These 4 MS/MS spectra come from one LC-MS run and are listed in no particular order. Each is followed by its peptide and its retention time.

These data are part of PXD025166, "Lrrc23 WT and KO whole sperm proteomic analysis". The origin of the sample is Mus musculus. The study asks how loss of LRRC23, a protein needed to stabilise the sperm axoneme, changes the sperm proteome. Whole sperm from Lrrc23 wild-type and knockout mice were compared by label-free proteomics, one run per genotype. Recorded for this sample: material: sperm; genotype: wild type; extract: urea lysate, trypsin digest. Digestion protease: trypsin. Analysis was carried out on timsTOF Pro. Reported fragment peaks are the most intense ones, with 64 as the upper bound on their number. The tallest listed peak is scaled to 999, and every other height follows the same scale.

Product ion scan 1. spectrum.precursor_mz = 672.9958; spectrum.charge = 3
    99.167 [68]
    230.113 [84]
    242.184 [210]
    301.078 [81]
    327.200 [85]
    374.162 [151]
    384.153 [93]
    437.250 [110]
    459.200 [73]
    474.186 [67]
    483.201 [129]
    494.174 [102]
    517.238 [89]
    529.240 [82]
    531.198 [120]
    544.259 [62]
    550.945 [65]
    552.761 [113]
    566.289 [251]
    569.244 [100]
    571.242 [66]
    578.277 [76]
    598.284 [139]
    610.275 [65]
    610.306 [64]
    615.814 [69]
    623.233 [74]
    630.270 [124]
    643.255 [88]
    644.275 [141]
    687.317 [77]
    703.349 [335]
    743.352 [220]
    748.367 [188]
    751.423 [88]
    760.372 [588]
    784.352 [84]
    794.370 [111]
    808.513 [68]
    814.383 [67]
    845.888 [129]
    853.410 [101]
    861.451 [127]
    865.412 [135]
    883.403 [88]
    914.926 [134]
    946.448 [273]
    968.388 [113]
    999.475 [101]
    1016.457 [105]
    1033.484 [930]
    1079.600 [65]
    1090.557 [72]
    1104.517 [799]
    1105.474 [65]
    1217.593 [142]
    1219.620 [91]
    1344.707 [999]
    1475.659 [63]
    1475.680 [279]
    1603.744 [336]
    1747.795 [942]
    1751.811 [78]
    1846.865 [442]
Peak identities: 242.184 is a_2, 327.200 is b_3, 437.250 is y_3, 517.238 is y_8^2, 529.240 is internal-HEYV, 552.761 is y_9^2, 566.289 is y_4, 703.349 is y_5, 743.352 is y_6-NH3, 760.372 is y_6, 845.888 is y_14^2, 914.926 is y_16-H2O^2, 946.448 is y_7, 1016.457 is y_8-NH3, 1033.484 is y_8, 1104.517 is y_9, 1217.593 is y_10, 1475.680 is y_12, 1603.744 is y_13, 1747.795 is y_15, 1846.865 is y_16
Top candidate: (cam)-LVGSQEELASWGHEYVR (fairly high)
Recorded at 11.2 min

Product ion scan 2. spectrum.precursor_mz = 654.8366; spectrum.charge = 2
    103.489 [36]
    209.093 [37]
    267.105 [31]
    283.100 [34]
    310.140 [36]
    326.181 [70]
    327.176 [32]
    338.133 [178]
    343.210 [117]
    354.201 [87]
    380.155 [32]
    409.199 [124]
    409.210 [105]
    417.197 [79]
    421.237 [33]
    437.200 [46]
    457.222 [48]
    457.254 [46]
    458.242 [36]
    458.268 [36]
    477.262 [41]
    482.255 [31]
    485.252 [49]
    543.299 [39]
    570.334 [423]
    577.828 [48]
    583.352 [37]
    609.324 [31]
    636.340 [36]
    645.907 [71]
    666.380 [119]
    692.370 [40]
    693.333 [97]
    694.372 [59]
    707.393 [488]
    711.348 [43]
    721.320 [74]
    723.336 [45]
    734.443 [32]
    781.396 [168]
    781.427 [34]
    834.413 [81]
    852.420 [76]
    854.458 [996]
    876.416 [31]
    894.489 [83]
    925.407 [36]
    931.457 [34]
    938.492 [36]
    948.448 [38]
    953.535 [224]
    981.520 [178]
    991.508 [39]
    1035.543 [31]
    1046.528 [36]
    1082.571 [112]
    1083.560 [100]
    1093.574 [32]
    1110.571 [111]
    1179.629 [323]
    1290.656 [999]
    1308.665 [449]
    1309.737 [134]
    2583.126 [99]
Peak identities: 209.093 is b_2-H2O, 326.181 is y_3-NH3, 338.133 is b_3-H2O, 343.210 is y_3, 354.201 is y_6^2, 437.200 is b_4-H2O, 457.254 is y_4, 477.262 is y_8^2, 570.334 is y_5, 707.393 is y_6, 721.320 is b_6-H2O, 834.413 is b_7-H2O, 852.420 is b_7, 854.458 is y_7, 948.448 is b_8-H2O, 953.535 is y_8, 1082.571 is y_9, 1179.629 is y_10, 1308.665 is precursor
Top candidate: EPEVFHLNPAR (high)
Recorded at 12.7 min

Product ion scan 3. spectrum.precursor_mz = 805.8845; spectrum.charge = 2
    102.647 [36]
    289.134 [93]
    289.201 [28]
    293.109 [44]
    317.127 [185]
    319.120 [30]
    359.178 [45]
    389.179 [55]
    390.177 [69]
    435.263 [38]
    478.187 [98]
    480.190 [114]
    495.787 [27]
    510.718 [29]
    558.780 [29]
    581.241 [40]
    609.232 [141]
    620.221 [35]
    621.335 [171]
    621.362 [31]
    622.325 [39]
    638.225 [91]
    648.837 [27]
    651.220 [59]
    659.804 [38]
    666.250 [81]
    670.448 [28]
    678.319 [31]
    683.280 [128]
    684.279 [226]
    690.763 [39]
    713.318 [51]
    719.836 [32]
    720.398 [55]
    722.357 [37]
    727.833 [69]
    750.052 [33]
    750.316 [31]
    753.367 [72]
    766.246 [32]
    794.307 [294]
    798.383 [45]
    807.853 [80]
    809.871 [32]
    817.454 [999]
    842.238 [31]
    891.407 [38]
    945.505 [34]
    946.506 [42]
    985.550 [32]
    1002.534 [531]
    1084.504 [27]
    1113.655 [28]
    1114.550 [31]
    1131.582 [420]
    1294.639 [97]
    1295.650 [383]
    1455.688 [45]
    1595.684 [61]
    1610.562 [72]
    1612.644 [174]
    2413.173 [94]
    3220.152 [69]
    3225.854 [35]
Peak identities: 289.134 is a_2, 317.127 is b_2, 480.190 is b_3, 581.241 is a_4, 609.232 is b_4, 621.335 is y_5, 666.250 is b_5, 720.398 is y_6, 727.833 is y_12^2, 794.307 is b_6, 817.454 is y_7, 945.505 is y_8, 1002.534 is y_9, 1114.550 is y_10-NH3, 1131.582 is y_10, 1294.639 is y_11
Top candidate: (cam)-VC(cam)YEGQPVGEFIR (fairly high)
Recorded at 10.8 min

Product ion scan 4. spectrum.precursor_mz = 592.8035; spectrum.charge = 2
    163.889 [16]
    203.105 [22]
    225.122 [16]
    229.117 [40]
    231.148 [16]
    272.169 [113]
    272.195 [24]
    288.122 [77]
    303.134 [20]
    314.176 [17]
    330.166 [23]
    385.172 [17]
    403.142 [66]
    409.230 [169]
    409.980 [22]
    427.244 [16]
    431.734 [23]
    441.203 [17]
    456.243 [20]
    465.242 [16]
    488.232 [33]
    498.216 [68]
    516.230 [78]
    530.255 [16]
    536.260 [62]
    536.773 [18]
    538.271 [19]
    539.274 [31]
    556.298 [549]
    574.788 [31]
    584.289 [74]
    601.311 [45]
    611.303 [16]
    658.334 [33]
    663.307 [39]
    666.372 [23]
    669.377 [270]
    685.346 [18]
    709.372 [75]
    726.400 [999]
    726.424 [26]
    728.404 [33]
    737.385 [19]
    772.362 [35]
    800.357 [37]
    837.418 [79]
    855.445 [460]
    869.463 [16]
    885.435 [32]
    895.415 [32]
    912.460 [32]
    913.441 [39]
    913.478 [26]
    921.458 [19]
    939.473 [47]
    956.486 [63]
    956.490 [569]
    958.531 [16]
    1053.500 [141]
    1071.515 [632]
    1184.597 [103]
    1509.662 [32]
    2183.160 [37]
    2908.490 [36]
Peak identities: 229.117 is b_2, 272.169 is y_2, 330.166 is b_3, 403.142 is internal-DTEG, 409.230 is y_3, 441.203 is b_4-H2O, 488.232 is a_5, 498.216 is b_5-H2O, 516.230 is b_5, 536.260 is y_9^2, 539.274 is y_4-NH3, 556.298 is y_4, 584.289 is precursor-NH3^2, 611.303 is b_6-H2O, 669.377 is y_5, 709.372 is y_6-NH3, 726.400 is y_6, 855.445 is y_7, 895.415 is b_8-H2O, 913.441 is b_8, 939.473 is y_8-NH3, 956.490 is y_8, 1053.500 is y_9-H2O, 1071.515 is y_9, 1184.597 is precursor
Top candidate: IDTEGIFHPR (high)
Recorded at 11.7 min